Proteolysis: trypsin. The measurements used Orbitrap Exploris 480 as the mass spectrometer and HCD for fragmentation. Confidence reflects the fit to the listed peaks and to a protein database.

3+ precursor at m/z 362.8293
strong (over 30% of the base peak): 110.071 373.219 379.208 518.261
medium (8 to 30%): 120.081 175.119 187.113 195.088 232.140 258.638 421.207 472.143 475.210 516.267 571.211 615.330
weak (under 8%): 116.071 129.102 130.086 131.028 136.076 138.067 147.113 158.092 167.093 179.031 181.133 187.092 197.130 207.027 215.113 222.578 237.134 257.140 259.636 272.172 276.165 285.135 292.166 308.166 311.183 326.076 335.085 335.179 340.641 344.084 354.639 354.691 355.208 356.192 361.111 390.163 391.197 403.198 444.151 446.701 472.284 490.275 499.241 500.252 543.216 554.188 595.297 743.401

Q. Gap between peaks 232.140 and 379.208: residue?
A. The peaks are 147.068 apart, matching phenylalanine (F) with residue mass 147.068.

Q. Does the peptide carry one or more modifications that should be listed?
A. Yes (methylthio (MMTS) blocking on C3).

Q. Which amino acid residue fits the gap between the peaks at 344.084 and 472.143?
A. Peak-to-peak difference 128.059; matches glutamine (Q), residue mass 128.059.

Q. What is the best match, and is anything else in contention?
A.
1) HGC(mmts)QVHFGR | 99%

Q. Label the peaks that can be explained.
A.
ion	m/z
imm H	110.071
imm F	120.081
y1-17	158.092
a2	167.093
y1	175.119
internal GC(mmts)-28	179.031
b2	195.088
internal GC(mmts)	207.027
y2-17	215.113
y2	232.140
internal VH	237.134
internal HF-28	257.140
y4^2	258.638
internal HF	285.135
b3-18	326.076
internal GC(mmts)Q	335.085
b3	344.084
b6^2	354.639
y3	379.208
a4	444.151
y7^2	446.701
b4	472.143
y8^2	475.210
y4-17	499.241
y4	516.267
a5	543.216
b5-17	554.188
b5	571.211
y5	615.330
y6	743.401

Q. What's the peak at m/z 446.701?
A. m/z 446.701 is labelled y7^2, which refers to the last 7 residues (CQVHFGR), charge 2+.

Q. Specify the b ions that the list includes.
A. b2, b3, b4, b5 and b6.